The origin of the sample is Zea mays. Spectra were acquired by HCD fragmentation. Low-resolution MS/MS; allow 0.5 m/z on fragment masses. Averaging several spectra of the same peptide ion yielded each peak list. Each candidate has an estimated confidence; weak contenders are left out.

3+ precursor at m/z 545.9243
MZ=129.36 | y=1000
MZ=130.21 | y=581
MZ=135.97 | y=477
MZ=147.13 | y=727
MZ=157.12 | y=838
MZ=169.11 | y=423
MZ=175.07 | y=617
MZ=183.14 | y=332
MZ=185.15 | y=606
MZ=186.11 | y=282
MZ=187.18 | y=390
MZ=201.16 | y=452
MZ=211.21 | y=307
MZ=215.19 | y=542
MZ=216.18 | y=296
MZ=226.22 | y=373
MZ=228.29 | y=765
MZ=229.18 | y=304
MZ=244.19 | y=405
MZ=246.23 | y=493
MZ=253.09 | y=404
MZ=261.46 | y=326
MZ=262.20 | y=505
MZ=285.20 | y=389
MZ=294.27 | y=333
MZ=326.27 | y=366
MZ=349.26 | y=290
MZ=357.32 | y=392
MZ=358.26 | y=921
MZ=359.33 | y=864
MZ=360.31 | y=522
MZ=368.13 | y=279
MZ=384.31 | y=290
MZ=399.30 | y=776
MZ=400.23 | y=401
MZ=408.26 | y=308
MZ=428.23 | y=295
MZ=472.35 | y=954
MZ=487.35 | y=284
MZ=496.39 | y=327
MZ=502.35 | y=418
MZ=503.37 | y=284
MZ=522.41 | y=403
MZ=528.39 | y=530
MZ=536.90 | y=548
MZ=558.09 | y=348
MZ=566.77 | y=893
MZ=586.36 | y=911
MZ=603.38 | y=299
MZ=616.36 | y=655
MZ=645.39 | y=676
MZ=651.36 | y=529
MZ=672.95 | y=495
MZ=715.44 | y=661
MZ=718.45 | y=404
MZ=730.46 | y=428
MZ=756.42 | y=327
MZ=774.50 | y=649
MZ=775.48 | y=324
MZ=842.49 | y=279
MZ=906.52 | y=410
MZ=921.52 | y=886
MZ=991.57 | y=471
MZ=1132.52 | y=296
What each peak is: 147.13 (y1) | 228.29 (b2) | 262.20 (y2) | 349.26 (b6-H2O++) | 358.26 (b6++) | 399.30 (y3) | 472.35 (b4) | 487.35 (b8-H2O++) | 496.39 (b8++) | 586.36 (b5) | 645.39 (y5) | 715.44 (b6) | 774.50 (y6) | 775.48 (y6 isotope) | 921.52 (y7) | 991.57 (b8)
Best match: RAPM[+15.9949]NEFEVFHDK
Reliability: 0.99
Formula: C72H106N20O22S
Theoretical neutral mass: 1634.7511 Da
Order not shown by the fragments: R1-A2, P3-M4, V9-F10